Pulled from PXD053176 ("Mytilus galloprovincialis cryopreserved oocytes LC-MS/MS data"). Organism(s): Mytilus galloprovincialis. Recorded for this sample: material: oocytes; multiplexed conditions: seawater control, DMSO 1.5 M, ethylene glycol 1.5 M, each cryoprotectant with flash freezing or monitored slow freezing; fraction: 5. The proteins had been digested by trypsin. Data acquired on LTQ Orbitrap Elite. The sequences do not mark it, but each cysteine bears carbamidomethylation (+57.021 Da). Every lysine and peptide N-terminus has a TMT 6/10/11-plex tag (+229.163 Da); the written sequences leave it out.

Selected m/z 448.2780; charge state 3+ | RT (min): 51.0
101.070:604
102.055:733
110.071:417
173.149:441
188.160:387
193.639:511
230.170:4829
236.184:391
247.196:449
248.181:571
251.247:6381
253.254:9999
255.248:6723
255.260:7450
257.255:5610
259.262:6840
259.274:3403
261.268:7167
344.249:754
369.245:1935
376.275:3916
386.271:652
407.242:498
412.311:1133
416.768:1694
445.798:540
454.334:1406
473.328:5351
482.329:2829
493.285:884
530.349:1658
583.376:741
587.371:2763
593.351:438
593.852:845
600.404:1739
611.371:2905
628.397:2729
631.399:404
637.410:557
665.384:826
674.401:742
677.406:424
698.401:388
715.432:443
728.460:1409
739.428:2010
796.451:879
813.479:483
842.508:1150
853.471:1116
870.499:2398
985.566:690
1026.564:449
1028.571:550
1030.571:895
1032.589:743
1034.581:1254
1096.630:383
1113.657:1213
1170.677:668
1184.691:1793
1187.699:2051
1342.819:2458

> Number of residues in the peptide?
Residues: 8.

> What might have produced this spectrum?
{"RIEQGGPK": "99%"}

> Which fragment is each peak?
376.275 (y1+) | 473.328 (y2+) | 530.349 (y3+) | 587.371 (y4+) | 715.432 (y5+) | 386.271 (b1+) | 193.639 (b1++) | 628.397 (b3+) | 813.479 (b5+) | 407.242 (b5++) | 870.499 (b6+) | 698.401 (y5-NH3+) | 482.329 (b2-NH3+) | 611.371 (b3-NH3+) | 739.428 (b4-NH3+) | 796.451 (b5-NH3+) | 853.471 (b6-NH3+) | 600.404 (a3+) | 842.508 (a6+) | 1342.819 (p+) | 101.070 (Q immonium) | 102.055 (E immonium) | 230.170 (whole tag)

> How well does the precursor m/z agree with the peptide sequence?
From the calculated m/z, 448.2784, an error of -0.9 ppm follows.

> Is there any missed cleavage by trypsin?
1 found, after R1.

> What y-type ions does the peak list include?
y1, y2, y3, y4 and y5.

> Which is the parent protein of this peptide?
KH domain-containing, RNA-binding, signal transduction-associated protein 2 (MGAL_10B024109, A0A8B6BSC1), residues 90 to 97; the same sequence is also encoded elsewhere (other genes: 1).